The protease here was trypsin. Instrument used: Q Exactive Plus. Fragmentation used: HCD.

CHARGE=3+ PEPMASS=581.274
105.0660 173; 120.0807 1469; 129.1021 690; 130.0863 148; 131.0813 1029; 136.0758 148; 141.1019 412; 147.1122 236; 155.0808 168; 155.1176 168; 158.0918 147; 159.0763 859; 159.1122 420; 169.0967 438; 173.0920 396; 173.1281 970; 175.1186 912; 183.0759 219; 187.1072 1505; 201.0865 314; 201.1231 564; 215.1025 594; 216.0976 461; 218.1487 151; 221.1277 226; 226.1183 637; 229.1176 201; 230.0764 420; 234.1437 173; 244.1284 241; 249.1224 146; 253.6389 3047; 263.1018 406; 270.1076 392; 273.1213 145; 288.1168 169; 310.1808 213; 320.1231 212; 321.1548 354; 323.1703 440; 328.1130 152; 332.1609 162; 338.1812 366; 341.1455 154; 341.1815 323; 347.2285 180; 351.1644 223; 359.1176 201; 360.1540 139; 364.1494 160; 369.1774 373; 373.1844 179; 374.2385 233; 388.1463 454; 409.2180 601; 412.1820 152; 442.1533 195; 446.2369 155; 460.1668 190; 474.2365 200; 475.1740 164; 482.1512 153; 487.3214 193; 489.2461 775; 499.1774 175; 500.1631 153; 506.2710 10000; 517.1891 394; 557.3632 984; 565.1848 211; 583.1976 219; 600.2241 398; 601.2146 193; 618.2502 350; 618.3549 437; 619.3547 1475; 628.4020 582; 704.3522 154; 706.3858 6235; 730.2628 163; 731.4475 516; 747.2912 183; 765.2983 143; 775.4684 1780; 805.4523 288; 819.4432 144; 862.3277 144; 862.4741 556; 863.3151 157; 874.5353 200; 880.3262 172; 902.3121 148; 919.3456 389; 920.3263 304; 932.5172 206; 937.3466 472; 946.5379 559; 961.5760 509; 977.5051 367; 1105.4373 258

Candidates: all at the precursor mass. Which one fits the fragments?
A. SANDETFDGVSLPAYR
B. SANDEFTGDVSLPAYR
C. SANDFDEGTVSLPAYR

Answer: A, SANDETFDGVSLPAYR.

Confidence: high
Fragment annotation:
immonium F 120.08
a2+ 131.08
immonium Y 136.08
internal-PA-CO 141.10
y1-NH3+ 158.09
b2+ 159.08
internal-VS-CO 159.11
internal-PA 169.10
internal-SL-CO 173.13
y1+ 175.12
internal-VS 187.11
internal-SL 201.12
internal-TF-CO 221.13
internal-GVS-H2O 226.12
internal-ND 230.08
internal-GVS 244.13
internal-TF 249.12
y4++ 253.64
internal-FD 263.10
b3+ 273.12
y5++ 310.18
internal-FDG 320.12
y2-NH3+ 321.15
internal-PAY 332.16
y2+ 338.18
internal-NDE 359.12
internal-TFD 364.15
b4+ 388.15
y3+ 409.22
internal-NDET 460.17
y4-NH3+ 489.25
b5-H2O+ 499.18
b5-NH3+ 500.16
y4+ 506.27
b5+ 517.19
b6-H2O+ 600.22
b6-NH3+ 601.21
y5+ 619.35
y6+ 706.39
b7-H2O+ 747.29
b7+ 765.30
y7+ 805.45
b8-H2O+ 862.33
y8+ 862.47
b8+ 880.33
b9-H2O+ 919.35
b9-NH3+ 920.33
b9+ 937.35
y9+ 977.51
b11-H2O+ 1105.44